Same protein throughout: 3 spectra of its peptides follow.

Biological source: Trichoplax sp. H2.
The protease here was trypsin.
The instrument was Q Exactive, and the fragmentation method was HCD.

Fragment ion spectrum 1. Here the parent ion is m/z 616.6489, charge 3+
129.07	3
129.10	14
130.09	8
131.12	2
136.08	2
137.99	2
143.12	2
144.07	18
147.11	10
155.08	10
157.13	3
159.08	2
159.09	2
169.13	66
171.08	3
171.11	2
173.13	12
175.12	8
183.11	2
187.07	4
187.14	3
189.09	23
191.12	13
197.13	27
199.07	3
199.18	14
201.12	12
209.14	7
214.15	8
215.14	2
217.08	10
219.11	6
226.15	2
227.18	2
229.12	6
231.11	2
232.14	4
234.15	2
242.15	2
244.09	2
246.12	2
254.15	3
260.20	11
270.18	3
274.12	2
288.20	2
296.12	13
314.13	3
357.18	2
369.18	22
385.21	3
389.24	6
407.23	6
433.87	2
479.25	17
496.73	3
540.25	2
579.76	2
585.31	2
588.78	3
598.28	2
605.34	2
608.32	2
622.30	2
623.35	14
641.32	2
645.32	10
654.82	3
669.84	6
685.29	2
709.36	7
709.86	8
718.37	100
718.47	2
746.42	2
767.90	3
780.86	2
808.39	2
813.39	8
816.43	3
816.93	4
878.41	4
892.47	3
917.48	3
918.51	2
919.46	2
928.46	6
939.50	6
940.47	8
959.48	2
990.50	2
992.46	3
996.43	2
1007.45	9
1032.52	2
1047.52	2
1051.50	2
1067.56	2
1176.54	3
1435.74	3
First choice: DTPVPGVDQGMKPHELK (very high)
What each peak is: y13++ 718.37 | a2+ 189.09 | int PGVD 369.18 | y1-H2O+ 129.10 | y5+ 623.35 | b3-H2O+ 296.12 | y2+ 260.20 | y1+ 147.11 | b2+ 217.08 | y1-NH3+ 130.09 | y13-NH3++ 709.86 | y13-H2O++ 709.36 | y12++ 669.84 | y3+ 389.24 | y8+ 939.50 | y15++ M+1 816.93 | int VPG 254.15 | b2-H2O+ 199.07 | y15++ 816.43 | b3+ 314.13 | y13+ 1435.74 | y14++ 767.90 | y9+ 1067.56 | y5-H2O+ 605.34

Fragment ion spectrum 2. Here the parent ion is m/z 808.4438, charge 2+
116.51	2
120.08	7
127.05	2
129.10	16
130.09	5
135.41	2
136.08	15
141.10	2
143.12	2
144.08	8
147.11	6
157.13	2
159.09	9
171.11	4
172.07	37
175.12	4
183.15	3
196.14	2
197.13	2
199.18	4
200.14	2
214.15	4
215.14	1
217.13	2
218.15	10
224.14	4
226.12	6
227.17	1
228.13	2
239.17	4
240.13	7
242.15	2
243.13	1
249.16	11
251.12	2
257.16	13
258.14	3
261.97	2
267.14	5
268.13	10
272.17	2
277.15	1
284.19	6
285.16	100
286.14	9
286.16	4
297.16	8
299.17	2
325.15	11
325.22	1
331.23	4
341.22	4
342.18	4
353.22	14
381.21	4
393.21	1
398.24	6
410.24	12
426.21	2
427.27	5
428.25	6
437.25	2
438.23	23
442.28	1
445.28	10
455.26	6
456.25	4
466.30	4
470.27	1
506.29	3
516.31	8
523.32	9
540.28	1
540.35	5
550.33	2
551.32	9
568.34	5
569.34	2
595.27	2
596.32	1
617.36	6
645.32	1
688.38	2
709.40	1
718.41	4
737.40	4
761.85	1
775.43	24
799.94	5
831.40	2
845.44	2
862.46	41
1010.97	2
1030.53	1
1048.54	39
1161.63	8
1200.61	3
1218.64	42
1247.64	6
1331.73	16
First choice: NGLLGLWSGTTANLAK (very high)
What each peak is: b3+ 285.16 | y12+ 1218.64 | y9+ 862.46 | y10+ 1048.54 | b2+ 172.07 | y8+ 775.43 | b5-NH3+ 438.23 | y1-H2O+ 129.10 | y13+ 1331.73 | a3+ 257.16 | b3-NH3+ 268.13 | y4+ 445.28 | y2+ 218.15 | b6-NH3+ 551.32 | immonium W 159.09 | y11+ 1161.63 | y5+ 516.31 | a2+ 144.08 | y1+ 147.11 | y6+ 617.36 | b4+ 398.24 | y4-NH3+ 428.25 | int GLL 284.19 | b5+ 455.26 | y1-NH3+ 130.09 | y4-H2O+ 427.27 | a6+ 540.35 | b3-H2O+ 267.14 | b6+ 568.34 | y7+ 718.41 | y3+ 331.23 | int GL 171.11 | b4-NH3+ 381.21 | int GLLG 341.22 | b7-NH3+ 737.40 | int LL-CO 199.18 | int ANL 299.17 | int NL 228.13 | y9-NH3+ 845.44 | b6-H2O+ 550.33 | int GL-CO 143.12 | y2-H2O+ 200.14 | b5-H2O+ 437.25 | int LL 227.17 | int LGLW 470.27 | y10-H2O+ 1030.53

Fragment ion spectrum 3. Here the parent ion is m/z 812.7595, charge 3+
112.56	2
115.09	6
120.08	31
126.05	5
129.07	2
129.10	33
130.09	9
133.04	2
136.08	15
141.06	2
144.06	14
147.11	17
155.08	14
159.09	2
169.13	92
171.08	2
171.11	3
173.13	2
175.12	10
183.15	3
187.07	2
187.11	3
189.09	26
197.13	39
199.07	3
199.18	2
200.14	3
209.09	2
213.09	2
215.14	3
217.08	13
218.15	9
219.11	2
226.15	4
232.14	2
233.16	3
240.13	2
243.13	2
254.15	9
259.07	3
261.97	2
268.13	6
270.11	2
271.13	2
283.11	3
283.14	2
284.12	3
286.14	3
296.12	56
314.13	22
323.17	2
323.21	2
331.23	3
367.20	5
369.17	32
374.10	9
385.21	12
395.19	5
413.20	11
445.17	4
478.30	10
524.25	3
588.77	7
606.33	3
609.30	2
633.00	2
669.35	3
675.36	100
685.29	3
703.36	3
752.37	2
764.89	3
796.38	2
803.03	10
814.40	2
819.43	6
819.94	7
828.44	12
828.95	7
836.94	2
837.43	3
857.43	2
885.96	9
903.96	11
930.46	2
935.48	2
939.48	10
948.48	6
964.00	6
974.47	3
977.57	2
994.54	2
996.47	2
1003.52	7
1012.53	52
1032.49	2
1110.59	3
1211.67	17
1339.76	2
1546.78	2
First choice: DTPVPGVDQGMKPHELKEFLAK (very high)
What each peak is: b3-H2O+ 296.12 | y18++ 1012.53 | y1-H2O+ 129.10 | int PGVD 369.17 | immonium F 120.08 | a2+ 189.09 | b3+ 314.13 | y1+ 147.11 | y10+ 1211.67 | b2+ 217.08 | y14++ 828.44 | b4+ 413.20 | y4+ 478.30 | y2+ 218.15 | int VPG 254.15 | y1-NH3+ 130.09 | y15++ 885.96 | y14-NH3++ 819.94 | y18-H2O++ 1003.52 | y17++ 964.00 | y14-H2O++ 819.43 | b4-H2O+ 395.19 | y3+ 331.23 | y2-H2O+ 200.14 | y10++ 606.33 | b2-H2O+ 199.07 | a3+ 286.14 | y20++ 1110.59 | y11+ 1339.76 | y8+ 977.57 | y16++ 935.48

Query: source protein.
Solute carrier family 25 member 43 (TRIADDRAFT_36034, B3RW99, Trichoplax adhaerens).

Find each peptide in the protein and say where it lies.
NGLLGLWSGTTANLAK (262-277), DTPVPGVDQGMKPHELK (309-325), DTPVPGVDQGMKPHELKEFLAK (309-330).

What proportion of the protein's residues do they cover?
Covered residues: 38/333 (11%).